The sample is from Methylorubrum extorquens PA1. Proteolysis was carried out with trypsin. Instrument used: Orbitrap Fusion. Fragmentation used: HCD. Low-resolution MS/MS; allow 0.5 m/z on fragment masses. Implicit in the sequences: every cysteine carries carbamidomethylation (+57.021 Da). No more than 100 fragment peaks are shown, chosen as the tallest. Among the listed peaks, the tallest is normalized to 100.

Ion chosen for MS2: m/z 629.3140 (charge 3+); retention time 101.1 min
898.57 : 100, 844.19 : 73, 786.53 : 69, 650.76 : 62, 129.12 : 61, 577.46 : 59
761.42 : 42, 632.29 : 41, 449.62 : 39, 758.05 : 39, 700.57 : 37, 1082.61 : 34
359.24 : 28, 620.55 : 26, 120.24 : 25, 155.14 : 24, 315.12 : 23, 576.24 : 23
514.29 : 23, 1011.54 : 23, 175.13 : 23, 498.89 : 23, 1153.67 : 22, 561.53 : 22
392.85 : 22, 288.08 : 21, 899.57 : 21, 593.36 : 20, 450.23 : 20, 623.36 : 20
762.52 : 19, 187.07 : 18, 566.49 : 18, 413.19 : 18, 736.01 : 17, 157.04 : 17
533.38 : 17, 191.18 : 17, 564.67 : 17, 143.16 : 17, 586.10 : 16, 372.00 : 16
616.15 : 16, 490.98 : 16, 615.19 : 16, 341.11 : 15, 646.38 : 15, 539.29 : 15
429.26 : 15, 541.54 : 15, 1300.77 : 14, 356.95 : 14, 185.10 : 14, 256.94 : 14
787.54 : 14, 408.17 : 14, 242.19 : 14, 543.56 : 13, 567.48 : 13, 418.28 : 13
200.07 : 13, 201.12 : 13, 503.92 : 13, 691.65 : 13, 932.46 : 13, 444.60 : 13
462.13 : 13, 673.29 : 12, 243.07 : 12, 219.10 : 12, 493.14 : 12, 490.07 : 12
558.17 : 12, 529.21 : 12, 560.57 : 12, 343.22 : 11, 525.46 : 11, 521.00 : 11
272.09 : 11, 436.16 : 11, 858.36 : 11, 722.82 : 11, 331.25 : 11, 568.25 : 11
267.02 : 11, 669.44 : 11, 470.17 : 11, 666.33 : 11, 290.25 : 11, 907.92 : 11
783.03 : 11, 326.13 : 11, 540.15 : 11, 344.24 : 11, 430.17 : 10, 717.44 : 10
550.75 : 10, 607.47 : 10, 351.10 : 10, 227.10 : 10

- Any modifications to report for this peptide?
  Modifications to report: none.

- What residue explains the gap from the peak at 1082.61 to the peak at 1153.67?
  Spacing 71.06 -> alanine (A), residue mass 71.04.

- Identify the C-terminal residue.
  That is arginine (R).

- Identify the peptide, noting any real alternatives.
  #1 AGADGDVFAAIHEAMAALR	secure

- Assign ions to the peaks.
  175.13 -> y1, 288.08 -> y2, 359.24 -> y3, 632.29 -> y6, 761.42 -> y7, 898.57 -> y8, 449.62 -> y8++, 1011.54 -> y9, 1082.61 -> y10, 1153.67 -> y11, 577.46 -> y11++, 1300.77 -> y12, 650.76 -> y12++, 700.57 -> y13++, 758.05 -> y14++, 786.53 -> y15++, 844.19 -> y16++, 907.92 -> y18++, 129.12 -> b2, 200.07 -> b3, 315.12 -> b4, 623.36 -> precursor-H2O+++, 120.24 -> Imm-F, 762.52 -> y7 M+1, 899.57 -> y8 M+1

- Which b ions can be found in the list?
  b2, b3 and b4.

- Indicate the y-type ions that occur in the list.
  y1, y2, y3, y6, y7, y8, y9, y10, y11, y12, y13, y14, y15, y16 and y18.

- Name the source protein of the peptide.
  Uncharacterized protein (KEC54_08730, A0AAX3WJ37), residues 172 to 190; it is shared, with other genes numbering 1.